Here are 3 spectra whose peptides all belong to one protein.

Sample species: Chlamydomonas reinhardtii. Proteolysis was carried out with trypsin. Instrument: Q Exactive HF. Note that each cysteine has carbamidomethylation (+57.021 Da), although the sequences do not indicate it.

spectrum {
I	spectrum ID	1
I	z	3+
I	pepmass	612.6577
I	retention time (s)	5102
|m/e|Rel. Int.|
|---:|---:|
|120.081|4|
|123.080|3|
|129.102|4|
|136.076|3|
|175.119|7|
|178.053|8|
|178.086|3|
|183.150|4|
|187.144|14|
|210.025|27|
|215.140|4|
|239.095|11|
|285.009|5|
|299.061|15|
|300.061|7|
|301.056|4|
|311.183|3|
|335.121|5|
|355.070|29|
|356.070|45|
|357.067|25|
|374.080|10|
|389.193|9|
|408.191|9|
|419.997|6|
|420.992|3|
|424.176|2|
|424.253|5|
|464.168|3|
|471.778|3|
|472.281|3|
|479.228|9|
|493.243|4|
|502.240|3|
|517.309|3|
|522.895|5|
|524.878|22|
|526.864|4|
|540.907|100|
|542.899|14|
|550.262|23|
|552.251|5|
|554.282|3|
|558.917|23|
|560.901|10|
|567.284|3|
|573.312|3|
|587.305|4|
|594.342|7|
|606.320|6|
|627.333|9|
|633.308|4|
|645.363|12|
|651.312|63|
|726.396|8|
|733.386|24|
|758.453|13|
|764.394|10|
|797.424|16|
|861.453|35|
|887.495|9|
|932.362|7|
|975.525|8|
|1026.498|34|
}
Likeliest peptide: TLQDKFIEPITAACTK
How sure: 99%
Identified fragments: y3 408.191 | y4 479.228 | y5 550.262 | y6 651.312 | y7 764.394 | y8 861.453 | b2 215.140 | b6 733.386 | b8 975.525 | y1-H2O 129.102 | y6-H2O 633.308 | a2 187.144 | imm F 120.081

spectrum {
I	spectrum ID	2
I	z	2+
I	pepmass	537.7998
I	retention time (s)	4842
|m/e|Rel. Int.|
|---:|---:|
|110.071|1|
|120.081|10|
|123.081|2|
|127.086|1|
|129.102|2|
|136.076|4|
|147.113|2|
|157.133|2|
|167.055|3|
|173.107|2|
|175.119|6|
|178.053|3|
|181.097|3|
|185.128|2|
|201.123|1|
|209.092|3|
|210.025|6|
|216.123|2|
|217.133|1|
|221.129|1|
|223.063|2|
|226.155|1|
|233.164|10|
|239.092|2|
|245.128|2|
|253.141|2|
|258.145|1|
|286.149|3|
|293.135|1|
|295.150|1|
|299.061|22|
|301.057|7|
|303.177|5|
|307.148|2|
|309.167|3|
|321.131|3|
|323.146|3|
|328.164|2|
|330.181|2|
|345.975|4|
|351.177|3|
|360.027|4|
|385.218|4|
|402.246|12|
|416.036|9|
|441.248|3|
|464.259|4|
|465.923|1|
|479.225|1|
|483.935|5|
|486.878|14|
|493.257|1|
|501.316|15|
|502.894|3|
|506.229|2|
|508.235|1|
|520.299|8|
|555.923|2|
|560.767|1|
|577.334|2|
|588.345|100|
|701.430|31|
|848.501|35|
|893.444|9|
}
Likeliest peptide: EPFISVVGAR
How sure: 99%
Identified fragments: y1 175.119 | y3 303.177 | y4 402.246 | y5 501.316 | y6 588.345 | y7 701.430 | y8 848.501 | y3-NH3 286.149 | y4-NH3 385.218 | b2-H2O 209.092 | internal-IS 201.123 | internal-PF-CO 217.133 | internal-PF 245.128 | imm F 120.081

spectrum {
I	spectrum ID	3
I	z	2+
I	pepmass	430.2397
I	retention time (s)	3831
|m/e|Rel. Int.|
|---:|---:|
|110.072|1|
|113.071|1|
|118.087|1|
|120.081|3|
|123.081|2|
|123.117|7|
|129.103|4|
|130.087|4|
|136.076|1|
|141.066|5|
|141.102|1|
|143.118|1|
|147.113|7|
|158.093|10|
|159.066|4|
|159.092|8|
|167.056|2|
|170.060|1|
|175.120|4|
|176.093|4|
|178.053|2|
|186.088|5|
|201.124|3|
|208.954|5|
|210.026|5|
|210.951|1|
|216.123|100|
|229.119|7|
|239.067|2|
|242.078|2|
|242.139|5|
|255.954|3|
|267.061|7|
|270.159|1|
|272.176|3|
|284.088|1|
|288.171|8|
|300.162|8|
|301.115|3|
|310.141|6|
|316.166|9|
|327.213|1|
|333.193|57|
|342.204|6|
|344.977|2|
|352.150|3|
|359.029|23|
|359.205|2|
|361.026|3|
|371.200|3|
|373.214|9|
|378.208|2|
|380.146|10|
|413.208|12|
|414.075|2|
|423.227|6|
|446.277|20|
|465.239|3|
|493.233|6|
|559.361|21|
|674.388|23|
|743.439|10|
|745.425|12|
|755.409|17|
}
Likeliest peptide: NADLIWK
How sure: 90%
Identified fragments: y1 147.113 | y2 333.193 | y3 446.277 | y4 559.361 | y5 674.388 | y6 745.425 | y6++ 373.214 | b2 186.088 | b3 301.115 | y1-H2O 129.103 | y1-NH3 130.087 | y2-NH3 316.166 | b3-NH3 284.088 | a2 158.093 | internal-DLI 342.204 | imm W 159.092

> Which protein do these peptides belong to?
Chitin-binding type-2 domain-containing protein (CHLRE_08g363100v5, A0A2K3DGN6).